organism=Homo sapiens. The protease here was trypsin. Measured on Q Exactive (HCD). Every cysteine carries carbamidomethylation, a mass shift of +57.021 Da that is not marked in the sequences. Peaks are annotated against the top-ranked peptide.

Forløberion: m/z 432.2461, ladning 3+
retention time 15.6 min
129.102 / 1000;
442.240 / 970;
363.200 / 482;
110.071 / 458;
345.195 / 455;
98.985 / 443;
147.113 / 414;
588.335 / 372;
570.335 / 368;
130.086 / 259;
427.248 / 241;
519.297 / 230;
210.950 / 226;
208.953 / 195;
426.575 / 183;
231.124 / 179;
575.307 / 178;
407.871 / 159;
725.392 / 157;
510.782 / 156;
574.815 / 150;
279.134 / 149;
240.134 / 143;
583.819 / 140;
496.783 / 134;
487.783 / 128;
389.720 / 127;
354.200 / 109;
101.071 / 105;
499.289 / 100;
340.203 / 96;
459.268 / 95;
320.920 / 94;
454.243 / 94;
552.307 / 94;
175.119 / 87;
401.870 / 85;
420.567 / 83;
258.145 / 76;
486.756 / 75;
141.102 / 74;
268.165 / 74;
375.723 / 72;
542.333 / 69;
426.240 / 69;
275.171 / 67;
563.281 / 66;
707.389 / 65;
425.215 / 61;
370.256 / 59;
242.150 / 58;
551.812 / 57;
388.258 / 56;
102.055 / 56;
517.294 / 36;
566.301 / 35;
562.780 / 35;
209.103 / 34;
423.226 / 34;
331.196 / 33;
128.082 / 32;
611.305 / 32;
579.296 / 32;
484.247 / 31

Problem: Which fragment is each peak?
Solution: {"147.113": "y1", "275.171": "y2", "388.258": "y3", "517.294": "y4", "588.335": "y5", "725.392": "y6", "363.200": "y6(2+)", "427.248": "y7(2+)", "442.240": "b4", "570.335": "b5", "707.389": "b6", "354.200": "b6(2+)", "389.720": "b7(2+)", "454.243": "b8(2+)", "510.782": "b9(2+)", "574.815": "b10(2+)", "129.102": "y1-H2O", "130.086": "y1-NH3", "258.145": "y2-NH3", "499.289": "y4-H2O", "425.215": "b4-NH3", "345.195": "b6-H2O(2+)", "566.301": "b10-NH3(2+)", "426.240": "prec-H2O(3+)", "209.103": "int. HA", "242.150": "int. LQ", "101.071": "imm Q", "110.071": "imm H"}

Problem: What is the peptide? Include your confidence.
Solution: RLGDKHAT[Formyl]LQK [probable, 90%]

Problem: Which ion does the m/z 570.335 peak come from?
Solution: m/z 570.335 is b5: the first 5 residues (RLGDK), charge 1+.